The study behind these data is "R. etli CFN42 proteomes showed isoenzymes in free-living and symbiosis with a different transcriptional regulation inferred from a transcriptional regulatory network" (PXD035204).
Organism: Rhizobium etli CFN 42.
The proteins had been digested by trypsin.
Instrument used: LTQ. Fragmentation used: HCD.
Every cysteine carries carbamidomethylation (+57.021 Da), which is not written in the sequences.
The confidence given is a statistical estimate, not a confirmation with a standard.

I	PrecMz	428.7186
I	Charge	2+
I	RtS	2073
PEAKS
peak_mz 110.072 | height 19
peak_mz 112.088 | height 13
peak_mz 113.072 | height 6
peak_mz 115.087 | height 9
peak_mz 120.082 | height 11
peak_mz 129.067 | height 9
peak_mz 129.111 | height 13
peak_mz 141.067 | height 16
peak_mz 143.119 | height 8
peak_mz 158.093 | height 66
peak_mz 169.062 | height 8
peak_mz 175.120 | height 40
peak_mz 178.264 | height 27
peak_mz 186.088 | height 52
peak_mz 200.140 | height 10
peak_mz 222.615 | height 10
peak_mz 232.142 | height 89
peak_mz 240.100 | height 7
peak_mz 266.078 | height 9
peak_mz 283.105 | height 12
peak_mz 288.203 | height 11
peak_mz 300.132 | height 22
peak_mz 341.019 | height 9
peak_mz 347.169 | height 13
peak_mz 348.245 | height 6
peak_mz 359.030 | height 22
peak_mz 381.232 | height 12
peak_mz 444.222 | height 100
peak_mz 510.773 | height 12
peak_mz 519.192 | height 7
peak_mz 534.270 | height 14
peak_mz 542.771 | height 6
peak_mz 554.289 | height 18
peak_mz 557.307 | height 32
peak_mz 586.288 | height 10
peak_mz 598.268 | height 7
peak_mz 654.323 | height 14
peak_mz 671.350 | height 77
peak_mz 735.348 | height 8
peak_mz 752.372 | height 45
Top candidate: NANLPDGR
Posterior probability: 99%
PTMs: none
Chemical formula: C34H57N13O13
Theoretical neutral mass: 855.4199 Da
Mass error: +3.2 ppm
Matched intensity: 62%
Source protein: Cytosine deaminase protein (codAb, Q2K233)
Precursor neutral mass: 855.423 Da
Residues whose order the peaks leave open: N1-A2
Explained peaks: 112.088 = imm. R-NH3; 158.093 = a2; 169.062 = b2-NH3; 175.120 = y1; 186.088 = b2; 222.615 = y4 2+; 232.142 = y2; 283.105 = b3-NH3; 300.132 = b3; 347.169 = y3; 444.222 = y4; 557.307 = y5; 654.323 = y6-NH3; 671.350 = y6